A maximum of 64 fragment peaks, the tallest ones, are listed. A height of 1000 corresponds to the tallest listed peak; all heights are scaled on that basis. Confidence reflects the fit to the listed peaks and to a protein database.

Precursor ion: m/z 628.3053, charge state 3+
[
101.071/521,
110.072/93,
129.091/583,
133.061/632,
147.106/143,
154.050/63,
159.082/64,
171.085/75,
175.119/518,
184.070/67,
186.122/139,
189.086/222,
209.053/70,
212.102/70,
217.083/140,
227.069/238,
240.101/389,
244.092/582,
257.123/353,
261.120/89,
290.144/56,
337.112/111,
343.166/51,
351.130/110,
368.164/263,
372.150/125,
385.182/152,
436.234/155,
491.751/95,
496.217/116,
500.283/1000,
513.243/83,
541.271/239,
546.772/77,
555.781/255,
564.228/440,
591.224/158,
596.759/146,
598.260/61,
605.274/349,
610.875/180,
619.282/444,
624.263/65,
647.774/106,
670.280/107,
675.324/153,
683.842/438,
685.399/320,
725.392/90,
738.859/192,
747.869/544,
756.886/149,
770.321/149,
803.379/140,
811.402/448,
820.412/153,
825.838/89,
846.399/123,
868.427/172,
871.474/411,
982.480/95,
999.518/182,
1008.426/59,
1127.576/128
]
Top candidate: DQQQQQQQGEGKPIDR (high)
PTMs: none | Elemental formula: C75H123N27O30 | Calculated monoisotopic mass: 1881.8929 Da | Matched intensity: 50% | Bonds covered: 9 of 15 | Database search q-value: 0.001 | Order not fixed by the main ion series: D1-Q2, G9-E10, G11-K12, P13-I14
Annotation: 175.119 y1, 290.144 y2, 500.283 y4, 685.399 y6, 871.474 y8, 436.234 y8^2, 999.518 y9, 1127.576 y10, 820.412 y14^2, 244.092 b2, 372.150 b3, 982.480 y9-NH3, 491.751 y9-NH3^2, 555.781 y10-NH3^2, 683.842 y12-NH3^2, 747.869 y13-NH3^2, 811.402 y14-H2O^2, 227.069 b2-NH3, 186.122 GK internal, 257.123 QQ internal, 385.182 QQQ internal, 513.243 QQQQ internal, 101.071 immonium Q

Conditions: Derived from Gallus gallus. Recorded for this sample: strain: specific-pathogen-free White Leghorn; material: spleen; time: 4 days post-infection. Digest: trypsin. Mass spectrometer used: Q Exactive.